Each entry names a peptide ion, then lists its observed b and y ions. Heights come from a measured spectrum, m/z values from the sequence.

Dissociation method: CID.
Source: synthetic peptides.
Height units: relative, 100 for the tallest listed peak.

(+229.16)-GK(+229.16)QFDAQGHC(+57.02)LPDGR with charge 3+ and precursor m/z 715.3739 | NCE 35
232.140 [25] = y2 / 427.701 [4] = y7++ / 444.220 [12] = y4 / 460.292 [4] = b4++
517.805 [62] = b5++ / 555.759 [8] = y10++ / 557.304 [4] = y5 / 613.273 [8] = y11++
617.353 [17] = b7++ / 644.450 [21] = b2 / 645.864 [12] = b8++ / 686.807 [21] = y12++
772.508 [4] = b3 / 794.409 [21] = b10++ / 850.951 [25] = b11++ / 854.394 [8] = y7
911.415 [8] = y8 / 956.991 [100] = b13++ / 985.501 [4] = b14++ / 1034.604 [17] = b5
1110.511 [21] = y10 / 1233.699 [4] = b7 / 1290.721 [4] = b8

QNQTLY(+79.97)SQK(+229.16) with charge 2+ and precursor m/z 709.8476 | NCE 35
243.109 [2] = b2 / 371.167 [3] = b3 / 376.276 [33] = y1 / 417.702 [2] = y4++
472.215 [2] = b4 / 474.244 [1] = y5++ / 504.334 [16] = y2 / 524.768 [15] = y6++
585.299 [6] = b5 / 588.797 [8] = y7++ / 591.366 [65] = y3 / 645.818 [13] = y8++
828.329 [4] = b6 / 834.396 [100] = y4 / 915.361 [1] = b7 / 947.480 [27] = y5
1043.419 [4] = b8 / 1048.528 [26] = y6

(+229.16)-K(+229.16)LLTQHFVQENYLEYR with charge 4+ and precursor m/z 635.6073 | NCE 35
350.760 [6] = b2++ / 372.190 [4] = y5++ / 429.211 [4] = y6++ / 457.826 [12] = b4++
467.225 [42] = y3 / 499.909 [6] = y11+++ / 542.595 [2] = y12+++ / 580.309 [60] = y4
587.428 [4] = b1 / 613.972 [15] = y14+++ / 651.667 [4] = y15+++ / 663.919 [60] = b7++
680.830 [17] = y10++ / 700.512 [8] = b2 / 713.453 [56] = b8++ / 734.749 [100] = b14+++
743.372 [35] = y5 / 749.360 [8] = y11++ / 777.482 [25] = b9++ / 789.103 [10] = b15+++
813.596 [2] = b3 / 842.003 [8] = b10++ / 857.415 [56] = y6 / 899.025 [17] = b11++
980.556 [4] = b12++ / 986.458 [54] = y7 / 1042.703 [8] = b5 / 1114.516 [75] = y8
1213.585 [33] = y9 / 1360.653 [4] = y10

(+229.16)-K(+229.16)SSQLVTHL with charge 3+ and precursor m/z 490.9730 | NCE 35
269.161 [8] = y2 / 370.208 [5] = y3 / 381.250 [1] = b3++ / 399.229 [2] = y7++
442.745 [2] = y8++ / 445.279 [13] = b4++ / 469.277 [6] = y4 / 501.821 [16] = b5++
551.355 [34] = b6++ / 587.428 [2] = b1 / 601.879 [100] = b7++ / 670.409 [9] = b8++
797.452 [5] = y7

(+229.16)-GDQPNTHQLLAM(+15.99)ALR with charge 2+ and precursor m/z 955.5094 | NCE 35
287.192 [3] = b1 / 288.203 [1] = y2 / 359.240 [5] = y3 / 402.219 [100] = b2
490.243 [2] = b7++ / 506.276 [3] = y4 / 530.277 [36] = b3 / 534.803 [1] = y9++
554.273 [5] = b8++ / 577.313 [6] = y5 / 610.815 [6] = b9++ / 627.330 [4] = b4
667.357 [7] = b10++ / 690.397 [7] = y6 / 690.874 [1] = y12++ / 702.875 [13] = b11++
741.373 [14] = b5 / 754.904 [3] = y13++ / 776.393 [10] = b12++ / 803.481 [7] = y7
812.417 [11] = y14++ / 842.421 [11] = b6 / 868.454 [8] = b14++ / 931.539 [12] = y8
979.479 [14] = b7 / 1068.598 [7] = y9 / 1107.538 [13] = b8 / 1169.646 [6] = y10
1220.622 [13] = b9 / 1283.689 [2] = y11 / 1333.706 [13] = b10 / 1380.742 [29] = y12
1404.743 [7] = b11 / 1508.800 [43] = y13 / 1551.779 [2] = b12 / 1622.816 [1] = b13
1623.827 [2] = y14 / 1735.900 [7] = b14

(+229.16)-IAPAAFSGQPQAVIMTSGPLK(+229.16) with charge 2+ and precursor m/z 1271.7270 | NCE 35
376.276 [6] = y1 / 414.291 [17] = b2 / 511.344 [2] = b3 / 582.381 [12] = b4
586.413 [14] = y3 / 643.434 [22] = y4 / 653.418 [19] = b5 / 730.466 [26] = y5
799.961 [1] = y13++ / 800.487 [18] = b6 / 831.514 [25] = y6 / 887.519 [12] = b7
944.540 [12] = b8 / 945.521 [4] = y16++ / 962.554 [46] = y7 / 1065.085 [9] = y19++
1072.599 [78] = b9 / 1075.638 [43] = y8 / 1100.604 [9] = y20++ / 1174.707 [18] = y9
1245.744 [12] = y10 / 1297.710 [8] = b11 / 1368.747 [12] = b12 / 1373.802 [3] = y11
1467.816 [23] = b13 / 1470.855 [100] = y12 / 1580.900 [18] = b14 / 1598.914 [4] = y13
1655.935 [13] = y14 / 1711.940 [10] = b15 / 1742.967 [14] = y15 / 1812.988 [5] = b16
1890.036 [8] = y16 / 1900.020 [4] = b17 / 1957.042 [3] = b18 / 1961.073 [5] = y17

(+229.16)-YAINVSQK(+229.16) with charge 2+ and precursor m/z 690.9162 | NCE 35
345.721 [2] = y4++ / 376.276 [32] = y1 / 393.234 [57] = b1 / 402.742 [3] = y5++
464.271 [78] = b2 / 494.803 [1] = y7++ / 504.334 [23] = y2 / 577.355 [73] = b3
591.366 [97] = y3 / 790.466 [59] = b5 / 804.478 [100] = y5 / 877.498 [23] = b6
917.562 [59] = y6 / 988.599 [89] = y7 / 1005.557 [17] = b7

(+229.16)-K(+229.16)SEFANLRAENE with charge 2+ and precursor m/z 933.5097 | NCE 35
462.183 [1] = y4 / 568.329 [17] = b6++ / 587.428 [19] = b1 / 618.284 [5] = y5
624.871 [13] = b7++ / 674.460 [9] = b2 / 702.922 [37] = b8++ / 731.368 [7] = y6
738.440 [6] = b9++ / 803.503 [100] = b3 / 845.411 [13] = y7 / 859.983 [90] = b11++
916.448 [21] = y8 / 950.571 [6] = b4 / 1021.608 [8] = b5 / 1063.517 [28] = y9
1135.651 [12] = b6 / 1192.559 [6] = y10 / 1248.735 [8] = b7 / 1279.591 [30] = y11

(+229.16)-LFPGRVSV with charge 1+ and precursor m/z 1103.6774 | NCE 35
343.254 [21] = b1 / 460.288 [3] = y4 / 490.323 [100] = b2 / 517.309 [1] = y5
587.375 [3] = b3 / 614.362 [40] = y6 / 644.397 [10] = b4 / 761.430 [21] = y7
800.498 [71] = b5 / 899.566 [20] = b6 / 986.598 [44] = b7